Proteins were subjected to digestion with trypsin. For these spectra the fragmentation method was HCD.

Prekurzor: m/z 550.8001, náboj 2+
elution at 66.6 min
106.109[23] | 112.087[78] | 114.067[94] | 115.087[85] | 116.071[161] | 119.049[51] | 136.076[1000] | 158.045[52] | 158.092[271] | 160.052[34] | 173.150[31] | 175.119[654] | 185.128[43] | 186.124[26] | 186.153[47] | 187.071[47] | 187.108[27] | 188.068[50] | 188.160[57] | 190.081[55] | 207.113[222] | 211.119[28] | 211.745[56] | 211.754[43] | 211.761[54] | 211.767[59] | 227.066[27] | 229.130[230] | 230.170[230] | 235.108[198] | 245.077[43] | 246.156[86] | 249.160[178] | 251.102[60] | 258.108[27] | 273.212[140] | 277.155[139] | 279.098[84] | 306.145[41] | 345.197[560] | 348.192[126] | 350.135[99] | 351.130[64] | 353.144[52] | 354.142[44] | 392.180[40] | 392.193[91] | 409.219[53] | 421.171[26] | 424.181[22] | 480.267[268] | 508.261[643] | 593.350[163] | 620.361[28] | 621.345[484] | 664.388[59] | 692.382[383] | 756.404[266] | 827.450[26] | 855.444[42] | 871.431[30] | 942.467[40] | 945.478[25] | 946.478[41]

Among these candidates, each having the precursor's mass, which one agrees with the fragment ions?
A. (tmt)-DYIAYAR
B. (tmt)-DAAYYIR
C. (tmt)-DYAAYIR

Candidate A: (tmt)-DYIAYAR.

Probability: 0.99
Peak labels:
  112.087 Imm-R-NH3
  136.076 Imm-Y
  158.092 y1-NH3
  175.119 y1
  185.128 internal IA
  207.113 internal AY-CO
  229.130 y2-NH3
  230.170 tag ion
  235.108 internal AY
  246.156 y2
  249.160 internal YI-CO
  277.155 internal YI
  306.145 internal AYA
  345.197 b1
  348.192 internal YIA
  392.193 y3-NH3
  409.219 y3
  480.267 a2
  508.261 b2
  621.345 b3
  664.388 a4
  692.382 b4
  756.404 y6
  827.450 a5
  855.444 b5